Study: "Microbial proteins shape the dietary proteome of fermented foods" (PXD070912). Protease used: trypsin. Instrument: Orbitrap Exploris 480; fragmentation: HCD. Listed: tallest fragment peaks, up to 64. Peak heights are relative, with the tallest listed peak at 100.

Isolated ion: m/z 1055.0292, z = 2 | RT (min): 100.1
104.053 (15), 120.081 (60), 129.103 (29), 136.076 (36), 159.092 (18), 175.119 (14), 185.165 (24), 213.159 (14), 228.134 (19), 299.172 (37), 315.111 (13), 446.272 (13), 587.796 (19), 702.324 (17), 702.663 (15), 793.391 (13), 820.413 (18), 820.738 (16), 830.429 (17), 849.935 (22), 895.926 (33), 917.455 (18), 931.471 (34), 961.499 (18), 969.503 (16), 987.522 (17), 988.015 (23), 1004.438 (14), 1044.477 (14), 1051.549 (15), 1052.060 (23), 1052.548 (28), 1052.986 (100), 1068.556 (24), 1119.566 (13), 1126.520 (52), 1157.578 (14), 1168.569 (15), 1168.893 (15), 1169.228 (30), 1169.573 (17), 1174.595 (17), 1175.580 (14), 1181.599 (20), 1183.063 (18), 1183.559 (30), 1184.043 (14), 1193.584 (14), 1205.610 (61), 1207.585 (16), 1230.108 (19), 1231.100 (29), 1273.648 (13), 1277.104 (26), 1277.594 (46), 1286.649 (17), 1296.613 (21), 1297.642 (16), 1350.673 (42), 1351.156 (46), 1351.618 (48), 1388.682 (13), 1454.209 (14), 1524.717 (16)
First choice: ITADALDLDGYTVDEALASR
ID confidence: probable, 90%
Modified residues: none
Bond coverage: 6 of 19
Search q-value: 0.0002
Annotated peaks: {"y1 +R": 175.119, "y4 +LAS": 446.272, "y9": 961.499, "y11 +GY": 1181.599, "y12 +D": 1296.613, "y14 +DL": 1524.717, "immonium Y": 136.076}